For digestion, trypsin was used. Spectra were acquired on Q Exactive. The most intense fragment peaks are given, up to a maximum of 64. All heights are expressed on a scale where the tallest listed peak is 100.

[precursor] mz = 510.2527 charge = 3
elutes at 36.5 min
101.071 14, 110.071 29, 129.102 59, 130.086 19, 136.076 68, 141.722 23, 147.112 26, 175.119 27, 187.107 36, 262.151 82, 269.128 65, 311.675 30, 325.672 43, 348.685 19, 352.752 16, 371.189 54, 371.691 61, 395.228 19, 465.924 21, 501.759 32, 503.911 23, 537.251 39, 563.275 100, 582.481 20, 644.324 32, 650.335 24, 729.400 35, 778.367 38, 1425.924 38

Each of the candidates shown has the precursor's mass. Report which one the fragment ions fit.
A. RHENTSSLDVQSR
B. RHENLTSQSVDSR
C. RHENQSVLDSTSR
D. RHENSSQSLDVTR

Final answer: B, RHENLTSQSVDSR.

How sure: confident
Fragment assignments:
175.119  y1 +R
262.151  y2 +S
563.275  y5 +SVD
778.367  y7 +SQ
537.251  b4
269.128  b4^2
650.335  b5 +L
325.672  b5^2
187.107  internal-SV
101.071  imm Q
110.071  imm H